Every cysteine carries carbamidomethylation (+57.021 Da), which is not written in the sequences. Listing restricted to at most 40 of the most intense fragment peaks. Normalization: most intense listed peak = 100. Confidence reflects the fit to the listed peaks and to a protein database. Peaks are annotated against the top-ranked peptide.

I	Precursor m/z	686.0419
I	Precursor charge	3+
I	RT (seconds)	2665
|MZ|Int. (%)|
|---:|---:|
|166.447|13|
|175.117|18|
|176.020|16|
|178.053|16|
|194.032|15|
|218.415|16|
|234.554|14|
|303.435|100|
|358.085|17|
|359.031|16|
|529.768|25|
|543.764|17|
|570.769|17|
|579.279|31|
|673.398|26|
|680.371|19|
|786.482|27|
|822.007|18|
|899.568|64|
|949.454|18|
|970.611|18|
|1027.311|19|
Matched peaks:
899.568  y8
579.279  b10(2+)
786.482  y7
673.398  y6
680.371  precursor-NH3(3+)
970.611  y9
949.454  b8
175.117  y1
570.769  b10-NH3(2+)
543.764  b9(2+)
Peptide: GLRNQHENHAILKIEGAR (probable, 90%)
Calculated monoisotopic mass: 2055.1086 Da | Mass error: -2.3 ppm | Bond coverage: 6 of 17 | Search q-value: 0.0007 | Source protein: Large ribosomal subunit protein eL33 (Dvir\GJ24565, B4LZC4) | Protein positions: 64-81 | Residues whose order the peaks leave open: G1-N8, K13-A17

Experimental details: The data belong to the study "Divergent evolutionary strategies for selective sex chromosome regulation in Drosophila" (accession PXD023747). Source species: Drosophila virilis. Sample details: treatment: FLAG pull-down of MSL2vir-FLAG; extract: anti-FLAG affinity purification, on-bead tryptic digest. Digestion of the proteins employed trypsin. Fragmentation: HCD; instrument: Q Exactive HF.